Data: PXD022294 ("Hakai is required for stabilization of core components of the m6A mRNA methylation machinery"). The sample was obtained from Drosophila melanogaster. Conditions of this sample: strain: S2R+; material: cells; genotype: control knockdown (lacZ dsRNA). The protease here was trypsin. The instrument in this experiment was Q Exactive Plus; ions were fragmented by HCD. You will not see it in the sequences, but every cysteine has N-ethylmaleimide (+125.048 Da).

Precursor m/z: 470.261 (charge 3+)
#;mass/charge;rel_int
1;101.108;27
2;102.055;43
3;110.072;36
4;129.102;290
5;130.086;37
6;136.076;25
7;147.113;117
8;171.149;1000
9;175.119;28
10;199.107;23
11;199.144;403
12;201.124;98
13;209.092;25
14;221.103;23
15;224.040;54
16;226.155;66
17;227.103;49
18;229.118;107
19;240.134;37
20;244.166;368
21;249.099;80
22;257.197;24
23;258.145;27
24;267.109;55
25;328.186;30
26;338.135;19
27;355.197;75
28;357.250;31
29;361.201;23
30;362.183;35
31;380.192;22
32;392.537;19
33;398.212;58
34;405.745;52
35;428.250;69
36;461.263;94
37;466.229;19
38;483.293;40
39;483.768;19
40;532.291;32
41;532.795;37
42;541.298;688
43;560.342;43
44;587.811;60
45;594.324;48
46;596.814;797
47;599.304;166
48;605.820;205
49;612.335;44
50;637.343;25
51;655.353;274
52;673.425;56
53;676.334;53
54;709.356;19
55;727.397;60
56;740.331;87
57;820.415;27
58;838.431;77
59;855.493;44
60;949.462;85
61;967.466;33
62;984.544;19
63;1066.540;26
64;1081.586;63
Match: VVEPEKKPEEPK
Estimated confidence: almost certain
Other candidates: n/a
Modified residues: none
Elemental formula: C63H105N15O21
Explained intensity: 80%
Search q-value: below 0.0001
Peak identities:
m/z 101.108: Imm-K
m/z 102.055: Imm-E
m/z 129.102: y1-H2O+
m/z 130.086: y1-NH3+
m/z 147.113: y1+
m/z 171.149: a2+
m/z 199.107: internal EP-CO
m/z 199.144: b2+
m/z 201.124: internal VE-CO
m/z 209.092: internal EP-H2O
m/z 226.155: y2-H2O+
m/z 227.103: internal EP
m/z 229.118: internal VE
m/z 240.134: internal EK-H2O
m/z 244.166: y2+
m/z 257.197: internal KK
m/z 258.145: internal EK
m/z 328.186: b3+
m/z 355.197: y3-H2O+
m/z 361.201: y9+++
m/z 428.250: y7++
m/z 483.293: internal PEKK
m/z 483.768: y8-H2O++
m/z 532.291: y9-H2O++
m/z 532.795: y9-H2O++ isotope
m/z 541.298: y9++
m/z 596.814: y10-H2O++
m/z 599.304: y5+
m/z 605.820: y10++
m/z 655.353: y11++
m/z 727.397: y6+
m/z 855.493: y7+
m/z 984.544: y8+
m/z 1081.586: y9+